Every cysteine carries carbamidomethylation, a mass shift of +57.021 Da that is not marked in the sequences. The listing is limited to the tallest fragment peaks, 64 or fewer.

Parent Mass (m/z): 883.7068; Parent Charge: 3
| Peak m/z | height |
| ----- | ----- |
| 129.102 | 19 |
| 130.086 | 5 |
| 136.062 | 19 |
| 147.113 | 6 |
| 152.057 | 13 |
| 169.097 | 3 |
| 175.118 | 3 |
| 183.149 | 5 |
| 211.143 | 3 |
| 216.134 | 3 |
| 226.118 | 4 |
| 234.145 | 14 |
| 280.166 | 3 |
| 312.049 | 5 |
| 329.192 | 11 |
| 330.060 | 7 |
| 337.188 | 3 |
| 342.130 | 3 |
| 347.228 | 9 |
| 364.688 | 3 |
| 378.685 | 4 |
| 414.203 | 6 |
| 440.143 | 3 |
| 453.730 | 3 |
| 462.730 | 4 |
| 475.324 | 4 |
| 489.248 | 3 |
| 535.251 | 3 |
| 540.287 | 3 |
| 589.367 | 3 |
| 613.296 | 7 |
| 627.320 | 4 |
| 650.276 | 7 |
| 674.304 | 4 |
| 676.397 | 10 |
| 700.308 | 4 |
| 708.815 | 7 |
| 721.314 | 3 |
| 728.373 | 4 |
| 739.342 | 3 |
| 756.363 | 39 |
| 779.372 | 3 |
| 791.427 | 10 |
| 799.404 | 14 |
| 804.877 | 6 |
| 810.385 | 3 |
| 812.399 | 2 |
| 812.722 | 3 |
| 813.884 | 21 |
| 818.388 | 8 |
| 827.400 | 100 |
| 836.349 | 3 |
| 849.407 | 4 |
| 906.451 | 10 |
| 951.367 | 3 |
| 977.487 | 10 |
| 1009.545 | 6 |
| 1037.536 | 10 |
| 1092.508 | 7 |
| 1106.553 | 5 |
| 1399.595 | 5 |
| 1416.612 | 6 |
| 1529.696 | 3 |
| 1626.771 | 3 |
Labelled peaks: 129.10 -> y1-H2O; 130.09 -> y1-NH3; 147.11 -> y1; 169.10 -> internal AP; 183.15 -> internal PL-CO; 211.14 -> internal PL; 216.13 -> y2-H2O; 234.15 -> y2; 329.19 -> b3; 347.23 -> y3; 378.69 -> b7^2; 414.20 -> b8^2; 453.73 -> y8^2; 462.73 -> b9^2; 475.32 -> y4; 489.25 -> y9^2; 540.29 -> b5; 589.37 -> y5; 627.32 -> b6; 674.30 -> y13-H3PO4^2; 676.40 -> y6; 739.34 -> b7-NH3; 756.36 -> b7; 791.43 -> y7; 799.40 -> a8; 827.40 -> b8; 906.45 -> y8; 977.49 -> y9; 1009.55 -> a10; 1037.54 -> b10; 1092.51 -> y10; 1106.55 -> b11-H3PO4
Assignment: TARPNSEAPLS[Phospho]GS[Phospho]EDADDSNKLSK - 99%
Modified residues: phosphorylation on S11 and phosphorylation on S13; Molecular formula: C100H167N31O49P2; Mass error: -0.7 ppm; Bonds covered: 17 of 23; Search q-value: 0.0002; Observed mass: 2648.099 Da

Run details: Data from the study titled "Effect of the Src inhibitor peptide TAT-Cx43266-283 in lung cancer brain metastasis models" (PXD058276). Species sampled: Mus musculus. Experimental condition: extract: phosphopeptides (titanium dioxide enrichment). The digesting enzyme was trypsin. Spectra from Q Exactive.